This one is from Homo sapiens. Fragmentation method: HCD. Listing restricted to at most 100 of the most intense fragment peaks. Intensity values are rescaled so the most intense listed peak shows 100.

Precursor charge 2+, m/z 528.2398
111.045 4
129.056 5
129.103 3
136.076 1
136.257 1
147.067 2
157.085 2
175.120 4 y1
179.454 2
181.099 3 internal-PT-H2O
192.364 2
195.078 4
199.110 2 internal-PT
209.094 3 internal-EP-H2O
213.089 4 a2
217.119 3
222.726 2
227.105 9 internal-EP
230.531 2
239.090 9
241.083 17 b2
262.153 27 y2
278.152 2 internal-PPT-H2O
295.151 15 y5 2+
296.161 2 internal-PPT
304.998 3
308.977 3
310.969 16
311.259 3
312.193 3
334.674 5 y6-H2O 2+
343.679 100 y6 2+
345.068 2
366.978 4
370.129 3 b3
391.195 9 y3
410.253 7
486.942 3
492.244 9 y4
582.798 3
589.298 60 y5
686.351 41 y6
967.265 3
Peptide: [Gln->pyro-Glu]-QEEPPTESR 99%
PTMs: cyclisation to pyroglutamate on the N-terminus | Theoretical neutral mass: 1054.4567 Da | Share of listed intensity explained: 77% | Bonds covered: 7 of 8 | Species: Homo sapiens